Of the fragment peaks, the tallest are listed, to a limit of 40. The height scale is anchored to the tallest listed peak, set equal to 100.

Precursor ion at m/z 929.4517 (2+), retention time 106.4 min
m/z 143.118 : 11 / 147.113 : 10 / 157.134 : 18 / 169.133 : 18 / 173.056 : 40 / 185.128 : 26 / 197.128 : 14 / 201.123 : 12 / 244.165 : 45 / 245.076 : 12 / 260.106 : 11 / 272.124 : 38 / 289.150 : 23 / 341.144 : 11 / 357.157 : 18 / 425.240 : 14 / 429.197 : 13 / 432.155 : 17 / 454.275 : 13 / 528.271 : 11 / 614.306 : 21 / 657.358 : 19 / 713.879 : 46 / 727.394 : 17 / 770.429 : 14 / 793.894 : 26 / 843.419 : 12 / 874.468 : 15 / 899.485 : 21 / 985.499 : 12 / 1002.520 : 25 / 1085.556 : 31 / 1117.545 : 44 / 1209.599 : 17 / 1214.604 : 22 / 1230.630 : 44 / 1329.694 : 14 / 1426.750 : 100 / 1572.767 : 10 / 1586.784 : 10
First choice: (carb)-EVC(cam)PVLDQFLC(cam)HVAK (near certain, 99%)
Modifications: carbamylation on the N-terminus, carbamidomethylation on C3 and carbamidomethylation on C11
Calculated monoisotopic mass: 1856.8913 Da
Mass error: -1.3 ppm
Share of listed intensity explained: 66%
Bond coverage: 12 of 14
From protein: Serine/threonine-protein phosphatase 4 regulatory subunit 2 (PPP4R2, Q9NY27)
Position in protein: 20-34
Observed mass: 1856.889 Da
Order taken from the database: H12-A14
Marked peaks: y1+ (147.113), internal PV-CO (169.133), b1+ (173.056), internal PV (197.128), y2-NH3+ (201.123), internal VC(cam) (260.106), b2+ (272.124), internal VC(cam)P (357.157), internal PVLD (425.240), b3+ (432.155), y4+ (454.275), y5+ (614.306), y12++ (713.879), y6+ (727.394), y13++ (793.894), y14++ (843.419), y7+ (874.468), y8-NH3+ (985.499), y8+ (1002.520), y9+ (1117.545), y10+ (1230.630), y11+ (1329.694), y12+ (1426.750), y13+ (1586.784)

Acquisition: The biological source of the sample is Homo sapiens. Sample details: strain: NB4; material: cells; medium: RPMI-1640; method: label-free nanoLC-MS/MS, Q Exactive, Top10 HCD. Proteins were subjected to digestion with trypsin. The technique used to fragment the peptides was HCD.